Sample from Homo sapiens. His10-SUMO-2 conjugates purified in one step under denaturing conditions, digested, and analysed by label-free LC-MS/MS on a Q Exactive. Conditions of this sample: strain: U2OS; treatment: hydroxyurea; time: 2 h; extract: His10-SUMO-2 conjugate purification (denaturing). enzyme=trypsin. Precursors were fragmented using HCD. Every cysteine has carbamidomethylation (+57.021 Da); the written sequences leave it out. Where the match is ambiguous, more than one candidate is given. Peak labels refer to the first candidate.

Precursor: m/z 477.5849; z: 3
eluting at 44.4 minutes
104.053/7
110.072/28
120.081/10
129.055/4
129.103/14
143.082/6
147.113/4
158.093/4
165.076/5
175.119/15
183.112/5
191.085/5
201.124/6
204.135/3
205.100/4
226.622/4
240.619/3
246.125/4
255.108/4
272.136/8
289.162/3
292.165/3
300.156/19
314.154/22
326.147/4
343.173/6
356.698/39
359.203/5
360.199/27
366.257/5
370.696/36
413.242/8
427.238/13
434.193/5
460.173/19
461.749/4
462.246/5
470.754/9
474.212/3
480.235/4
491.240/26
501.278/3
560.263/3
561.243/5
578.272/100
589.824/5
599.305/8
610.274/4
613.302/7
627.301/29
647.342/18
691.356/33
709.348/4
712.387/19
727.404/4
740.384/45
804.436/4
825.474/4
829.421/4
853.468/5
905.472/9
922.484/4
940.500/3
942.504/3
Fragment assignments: 175.12 -> y1; 289.16 -> y2; 360.20 -> y3; 491.24 -> y4; 246.13 -> y4++; 578.27 -> y5; 691.36 -> y6; 804.44 -> y7; 589.82 -> y10++; 647.34 -> y11++; 205.10 -> b3++; 480.24 -> b4; 240.62 -> b4++; 627.30 -> b5; 314.15 -> b5++; 740.38 -> b6; 370.70 -> b6++; 853.47 -> b7; 427.24 -> b7++; 940.50 -> b8; 470.75 -> b8++; 158.09 -> y1-NH3; 272.14 -> y2-NH3; 343.17 -> y3-NH3; 474.21 -> y4-NH3; 560.26 -> y5-H2O; 561.24 -> y5-NH3; 610.27 -> b5-NH3; 922.48 -> b8-H2O; 461.75 -> b8-H2O++; 599.31 -> a5; 712.39 -> a6; 825.47 -> a7; 183.11 -> internal LS-H2O; 201.12 -> internal LS; 104.05 -> immonium M; 110.07 -> immonium H; 120.08 -> immonium F
Peptide: HDRAFLLSMANR - near certain, 99%
Mass error: +5.6 ppm; Bonds covered: 11 of 11; From protein: NK-tumor recognition protein (NKTR, P30414); Location: 103-114; Order not shown by the fragments: none